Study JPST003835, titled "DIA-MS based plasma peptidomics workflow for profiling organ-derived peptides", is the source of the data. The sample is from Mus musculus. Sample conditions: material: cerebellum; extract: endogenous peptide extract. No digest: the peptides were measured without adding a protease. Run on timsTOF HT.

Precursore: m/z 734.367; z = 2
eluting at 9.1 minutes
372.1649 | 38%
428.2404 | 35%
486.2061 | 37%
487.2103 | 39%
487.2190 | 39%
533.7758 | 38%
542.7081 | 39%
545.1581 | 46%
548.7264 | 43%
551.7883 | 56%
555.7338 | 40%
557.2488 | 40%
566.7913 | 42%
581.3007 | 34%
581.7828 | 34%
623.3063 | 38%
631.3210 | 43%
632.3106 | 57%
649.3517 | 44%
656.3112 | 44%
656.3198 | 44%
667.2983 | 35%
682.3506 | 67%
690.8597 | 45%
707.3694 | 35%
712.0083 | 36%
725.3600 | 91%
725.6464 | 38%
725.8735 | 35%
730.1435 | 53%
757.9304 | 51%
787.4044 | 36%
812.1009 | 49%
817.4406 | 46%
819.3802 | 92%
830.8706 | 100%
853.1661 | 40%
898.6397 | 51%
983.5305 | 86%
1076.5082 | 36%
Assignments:
internal-AYH 372.1649
b4 486.2061
y10-NH3++ 551.7883
b5 557.2488
b10++ 581.7828
b11++ 631.3210
y6 649.3517
b6 656.3112
p-H2O++ 725.3600
b7 819.3802
Best candidate: NAYHAVYKQSVTS
How sure: 0.99
Formula: C65H98N18O21; Backbone bonds with an ion: 6 of 12; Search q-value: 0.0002; Source protein: Nck-associated protein 1 (Nckap1, P28660); Position in protein: 1114-1126; Protein's organism: Mus musculus; Observed mass: 1466.719 Da; Order not shown by the fragments: N1-H4, K8-S10, T12-S13